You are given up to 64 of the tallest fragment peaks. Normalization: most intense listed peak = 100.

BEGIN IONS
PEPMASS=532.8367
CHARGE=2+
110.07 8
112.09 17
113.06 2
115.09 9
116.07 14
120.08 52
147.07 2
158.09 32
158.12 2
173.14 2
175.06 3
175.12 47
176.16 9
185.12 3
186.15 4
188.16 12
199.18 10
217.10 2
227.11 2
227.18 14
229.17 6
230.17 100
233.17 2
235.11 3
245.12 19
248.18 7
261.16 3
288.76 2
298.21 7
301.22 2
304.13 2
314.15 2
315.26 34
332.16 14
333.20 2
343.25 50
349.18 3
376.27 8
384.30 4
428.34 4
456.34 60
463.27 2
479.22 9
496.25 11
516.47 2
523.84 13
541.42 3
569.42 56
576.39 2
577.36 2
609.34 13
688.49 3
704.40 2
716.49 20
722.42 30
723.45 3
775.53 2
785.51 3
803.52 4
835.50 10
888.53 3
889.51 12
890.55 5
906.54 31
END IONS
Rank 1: [TMT6plex]-ILIFSSR
Confidence: very strong, 99%
Alternatives: none
PTMs: a TMT 6/10/11-plex tag on the N-terminus
Error: -0.4 ppm
Bonds covered: 6 of 6
Protein match: Ribosome biogenesis protein BRX1 homolog (BRIX1, Q8TDN6)
Organism: Homo sapiens
Neutral mass: 1063.659 Da
Labelled peaks: 175.12 y1 | 349.18 y3 | 496.25 y4 | 609.34 y5 | 722.42 y6 | 343.25 b1 | 456.34 b2 | 569.42 b3 | 716.49 b4 | 803.52 b5 | 890.55 b6 | 158.09 y1-NH3 | 245.12 y2-NH3 | 332.16 y3-NH3 | 479.22 y4-NH3 | 785.51 b5-H2O | 315.26 a1 | 428.34 a2 | 541.42 a3 | 688.49 a4 | 775.53 a5 | 523.84 precursor-H2O 2+ | 199.18 internal LI-CO | 217.10 internal FS-H2O | 227.18 internal LI | 233.17 internal IF-CO | 235.11 internal FS | 261.16 internal IF | 112.09 imm(R-NH3) | 120.08 imm(F) | 230.17 whole tag

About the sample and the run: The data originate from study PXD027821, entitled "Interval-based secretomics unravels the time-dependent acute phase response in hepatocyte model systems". Source species: Homo sapiens. Peptides were generated by digestion with trypsin. The experiment used Q Exactive as its mass spectrometer.